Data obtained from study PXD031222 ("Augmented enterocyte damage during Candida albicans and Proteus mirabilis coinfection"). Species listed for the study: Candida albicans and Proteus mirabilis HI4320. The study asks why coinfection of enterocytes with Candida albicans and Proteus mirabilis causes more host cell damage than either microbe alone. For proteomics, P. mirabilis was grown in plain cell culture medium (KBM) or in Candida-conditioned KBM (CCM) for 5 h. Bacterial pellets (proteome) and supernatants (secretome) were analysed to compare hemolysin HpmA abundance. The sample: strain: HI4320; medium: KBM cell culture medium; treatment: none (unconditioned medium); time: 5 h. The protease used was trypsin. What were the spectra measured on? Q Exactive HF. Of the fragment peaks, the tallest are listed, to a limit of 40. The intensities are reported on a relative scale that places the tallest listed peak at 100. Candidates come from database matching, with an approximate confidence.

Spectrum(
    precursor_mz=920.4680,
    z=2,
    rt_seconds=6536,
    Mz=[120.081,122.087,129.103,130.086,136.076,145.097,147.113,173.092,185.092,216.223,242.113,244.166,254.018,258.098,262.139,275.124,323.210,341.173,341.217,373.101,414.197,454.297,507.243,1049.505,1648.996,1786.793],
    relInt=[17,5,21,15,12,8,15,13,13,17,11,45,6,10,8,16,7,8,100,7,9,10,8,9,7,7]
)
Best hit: TATTGVFLGC(+57.02)SGYALPPK
P(correct): 90%
PTMs: carbamidomethylation on C10
Calculated monoisotopic mass: 1838.9237 Da
Error: -1.2 ppm
Backbone bonds with an ion: 6 of 17
Protein match: DNA topoisomerase 1 (topA, B4EW25)
Taxon: Proteus mirabilis
Measured neutral mass: 1838.921 Da
Interpreted peaks: imm. F at 120.081, y1-18 at 129.103, y1-17 at 130.086, imm. Y at 136.076, a2 at 145.097, y1 at 147.113, b2 at 173.092, y2 at 244.166, y3-18 at 323.210, y3 at 341.217, b5-18 at 414.197, y4 at 454.297, y10 at 1049.505